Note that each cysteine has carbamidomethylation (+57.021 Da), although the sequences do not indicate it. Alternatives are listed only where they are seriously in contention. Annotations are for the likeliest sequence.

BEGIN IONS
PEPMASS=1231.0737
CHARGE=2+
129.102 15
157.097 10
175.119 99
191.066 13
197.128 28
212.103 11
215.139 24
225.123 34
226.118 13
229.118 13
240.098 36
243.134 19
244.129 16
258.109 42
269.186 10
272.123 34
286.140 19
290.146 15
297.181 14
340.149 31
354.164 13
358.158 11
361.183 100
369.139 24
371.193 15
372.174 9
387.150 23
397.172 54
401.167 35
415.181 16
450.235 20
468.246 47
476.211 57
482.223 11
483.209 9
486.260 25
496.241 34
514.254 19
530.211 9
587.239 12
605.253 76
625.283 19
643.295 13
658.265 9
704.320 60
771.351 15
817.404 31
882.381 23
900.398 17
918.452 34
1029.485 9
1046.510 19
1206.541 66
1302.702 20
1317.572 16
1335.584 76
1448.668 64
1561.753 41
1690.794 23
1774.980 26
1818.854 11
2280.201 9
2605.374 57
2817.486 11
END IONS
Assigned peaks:
| m/z | ion |
|---|---|
| 175.119 | y1 |
| 290.146 | y2 |
| 361.183 | y3 |
| 476.211 | y4 |
| 605.253 | y5 |
| 704.320 | y6 |
| 817.404 | y7 |
| 918.452 | y8 |
| 1046.510 | y9 |
| 1206.541 | y10 |
| 1335.584 | y11 |
| 1448.668 | y12 |
| 1561.753 | y13 |
| 1690.794 | y14 |
| 1818.854 | y15 |
| 243.134 | b2 |
| 358.158 | b3 |
| 415.181 | b4 |
| 514.254 | b5 |
| 643.295 | b6 |
| 771.351 | b7 |
| 900.398 | b8 |
| 587.239 | y5-H2O |
| 1029.485 | y9-NH3 |
| 1317.572 | y11-H2O |
| 225.123 | b2-H2O |
| 340.149 | b3-H2O |
| 397.172 | b4-H2O |
| 496.241 | b5-H2O |
| 625.283 | b6-H2O |
| 882.381 | b8-H2O |
| 215.139 | a2 |
| 129.102 | int GV-CO |
| 157.097 | int GV |
| 229.118 | int LD |
| 240.098 | int EQ-H2O |
| 258.109 | int EQ |
| 272.123 | int DGV |
| 286.140 | int LDG |
| 369.139 | int EQE-H2O |
| 371.193 | int QEL |
| 387.150 | int EQE |
| 401.167 | int DGVE |
Top hit: ELDGVEQELLECQTLVEDADR, secure, 99%
Modified residues: only the fixed ones
Calculated monoisotopic mass: 2460.1326 Da
Share of listed intensity explained: 79%
Cleavages seen: 19 of 20

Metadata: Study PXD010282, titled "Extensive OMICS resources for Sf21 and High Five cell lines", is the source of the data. Organisms in this study: Spodoptera frugiperda and Trichoplusia ni. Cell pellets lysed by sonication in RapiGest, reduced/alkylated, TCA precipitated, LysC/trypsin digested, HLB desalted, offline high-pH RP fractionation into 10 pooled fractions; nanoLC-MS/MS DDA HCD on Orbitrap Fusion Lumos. Sample details: strain: Sf21; material: cells; extract: tryptic peptides, high pH reversed-phase prefractionated; method: MaxQuant Andromeda peak list, HCD FTMS. The protein sample was treated with trypsin for digestion. The software merged each recognised isotope cluster into one peak at charge 1.